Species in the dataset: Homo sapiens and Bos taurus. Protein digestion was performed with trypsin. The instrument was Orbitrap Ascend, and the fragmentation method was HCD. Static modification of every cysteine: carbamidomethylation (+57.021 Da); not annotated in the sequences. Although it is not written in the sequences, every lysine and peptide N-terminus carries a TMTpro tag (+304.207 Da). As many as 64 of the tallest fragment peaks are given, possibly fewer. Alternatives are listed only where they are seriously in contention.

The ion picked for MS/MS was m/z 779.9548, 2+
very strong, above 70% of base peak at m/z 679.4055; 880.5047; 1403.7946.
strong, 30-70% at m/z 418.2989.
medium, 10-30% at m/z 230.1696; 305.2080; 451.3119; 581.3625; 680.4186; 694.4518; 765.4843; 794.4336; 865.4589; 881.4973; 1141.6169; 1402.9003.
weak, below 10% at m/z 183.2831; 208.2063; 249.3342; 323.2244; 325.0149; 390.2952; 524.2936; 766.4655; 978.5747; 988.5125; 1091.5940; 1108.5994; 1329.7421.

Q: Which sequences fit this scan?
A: LYLADPMK (99%)

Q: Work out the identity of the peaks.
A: 451.3119 y1, 679.4055 y3, 794.4336 y4, 978.5747 y6, 1141.6169 y7, 418.2989 b1, 581.3625 b2, 694.4518 b3, 765.4843 b4, 880.5047 b5, 1108.5994 b7

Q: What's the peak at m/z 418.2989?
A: The signal at m/z 418.2989 is annotated b1: the first residue (L), charge 1+.

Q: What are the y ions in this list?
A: y1, y3, y4, y6 and y7.

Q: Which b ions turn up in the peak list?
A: b1, b2, b3, b4, b5 and b7.

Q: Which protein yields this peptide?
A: Signal recognition particle 9 kDa protein (SRP9, P49458, Homo sapiens), residues 17 to 24; it is shared, with other genes numbering 1.